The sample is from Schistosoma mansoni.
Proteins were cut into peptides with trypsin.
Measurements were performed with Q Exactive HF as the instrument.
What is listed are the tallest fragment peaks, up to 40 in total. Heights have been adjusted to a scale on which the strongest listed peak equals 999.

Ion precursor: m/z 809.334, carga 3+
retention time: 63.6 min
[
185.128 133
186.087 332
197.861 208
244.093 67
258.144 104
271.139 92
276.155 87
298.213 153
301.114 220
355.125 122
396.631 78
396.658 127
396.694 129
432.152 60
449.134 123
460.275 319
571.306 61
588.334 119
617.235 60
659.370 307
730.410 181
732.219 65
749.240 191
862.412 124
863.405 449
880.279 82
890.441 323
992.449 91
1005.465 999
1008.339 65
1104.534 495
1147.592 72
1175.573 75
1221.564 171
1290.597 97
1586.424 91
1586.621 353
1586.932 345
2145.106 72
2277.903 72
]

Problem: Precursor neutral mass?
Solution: 2424.980 Da, i.e. (m/z − 1.00728) × 3.

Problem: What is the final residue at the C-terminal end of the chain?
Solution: Residue: lysine (K).

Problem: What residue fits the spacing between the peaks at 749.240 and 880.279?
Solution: The distance between the peaks is 131.039, which fits the residue mass of methionine (M), 131.040.

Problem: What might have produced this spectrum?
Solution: NADMSDDMQQDAVDC[Carbamidomethyl]AAQALEK
Confidence: very strong, 99%

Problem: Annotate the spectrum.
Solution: 185.128 = internal AL; 186.087 = b2; 244.093 = internal QD; 258.144 = y2-18; 271.139 = internal AAQ; 276.155 = y2; 301.114 = b3; 432.152 = b4; 449.134 = internal DMSD; 460.275 = y4; 571.306 = y5-17; 588.334 = y5; 659.370 = y6; 730.410 = y7; 732.219 = b7-17; 749.240 = b7; 880.279 = b8; 890.441 = y8; 1005.465 = y9; 1008.339 = b9; 1104.534 = y10; 1175.573 = y11; 1290.597 = y12

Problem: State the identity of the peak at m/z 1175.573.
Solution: mz=1175.573; ion=y11; description=the last 11 residues (AVDCAAQALEK), charge 1+

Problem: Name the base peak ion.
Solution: The signal at m/z 1005.465 is annotated y9: the last 9 residues (DCAAQALEK), charge 1+.